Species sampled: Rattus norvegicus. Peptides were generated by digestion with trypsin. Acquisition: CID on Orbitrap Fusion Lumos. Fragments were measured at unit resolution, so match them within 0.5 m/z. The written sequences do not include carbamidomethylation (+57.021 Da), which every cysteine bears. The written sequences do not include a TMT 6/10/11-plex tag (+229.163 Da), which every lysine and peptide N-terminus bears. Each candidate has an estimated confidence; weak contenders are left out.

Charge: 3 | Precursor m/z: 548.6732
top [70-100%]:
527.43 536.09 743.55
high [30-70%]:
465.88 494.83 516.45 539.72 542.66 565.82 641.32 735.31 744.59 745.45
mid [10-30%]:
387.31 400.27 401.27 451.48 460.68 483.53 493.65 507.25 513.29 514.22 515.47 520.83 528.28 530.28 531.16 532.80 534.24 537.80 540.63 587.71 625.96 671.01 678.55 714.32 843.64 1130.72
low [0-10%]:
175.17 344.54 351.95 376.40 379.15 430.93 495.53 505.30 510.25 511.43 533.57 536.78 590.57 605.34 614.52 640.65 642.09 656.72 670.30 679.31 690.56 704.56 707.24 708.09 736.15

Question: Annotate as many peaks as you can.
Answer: 175.17: y1; 514.22: y4; 714.32: y6; 843.64: y7; 401.27: b3(2+); 465.88: b4(2+); 516.45: b5(2+); 1130.72: b6; 565.82: b6(2+); 614.52: b7(2+); 671.01: b8(2+); 735.31: b9(2+); 400.27: y3-NH3; 605.34: b7-H2O(2+); 542.66: p-H2O(3+)

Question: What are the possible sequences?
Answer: KTLETVPLER (firm)

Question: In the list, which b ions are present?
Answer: b3, b4, b5, b6, b7, b8 and b9.